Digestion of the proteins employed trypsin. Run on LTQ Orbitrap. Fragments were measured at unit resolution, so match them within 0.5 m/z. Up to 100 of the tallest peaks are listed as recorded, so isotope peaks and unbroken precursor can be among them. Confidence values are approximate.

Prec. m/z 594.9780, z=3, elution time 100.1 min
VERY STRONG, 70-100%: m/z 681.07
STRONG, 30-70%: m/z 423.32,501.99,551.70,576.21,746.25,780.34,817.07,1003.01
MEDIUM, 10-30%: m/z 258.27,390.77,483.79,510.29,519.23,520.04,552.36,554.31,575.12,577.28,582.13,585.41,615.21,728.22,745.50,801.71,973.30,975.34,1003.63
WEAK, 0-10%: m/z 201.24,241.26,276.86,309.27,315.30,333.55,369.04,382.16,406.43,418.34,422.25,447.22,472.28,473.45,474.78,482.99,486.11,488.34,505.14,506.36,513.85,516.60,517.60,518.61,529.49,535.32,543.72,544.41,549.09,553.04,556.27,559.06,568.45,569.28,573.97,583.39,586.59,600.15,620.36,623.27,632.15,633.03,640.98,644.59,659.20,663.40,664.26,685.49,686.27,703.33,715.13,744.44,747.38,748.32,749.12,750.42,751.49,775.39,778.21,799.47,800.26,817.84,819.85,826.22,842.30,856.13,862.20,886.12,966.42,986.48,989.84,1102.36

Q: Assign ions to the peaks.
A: y4(2+) or b2 at 276.86 | y2 at 309.27 | y6(2+) at 390.77 | y3 at 423.32 | y7-H2O(2+) at 474.78 | y7(2+) at 483.79 | y8-H2O(2+) at 510.29 | y8(2+) at 519.23 | b9(2+) at 551.70 | y4 at 552.36 | y9(2+) at 576.21 | b5-H2O at 615.21 | b11(2+) or y5 at 681.07 | b6 at 746.25 | b6+i at 747.38 | y6 at 780.34 | b13(2+) or y13-H2O(2+) at 801.71 | y7 at 966.42 | b8 at 1003.63

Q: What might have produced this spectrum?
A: YLQDLLAWVEENQR[Label:13C(6)] (0.99)

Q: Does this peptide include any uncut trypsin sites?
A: Missed sites: 0.

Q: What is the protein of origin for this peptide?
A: Plectin (Plec, Q9QXS1), residues 669 to 682.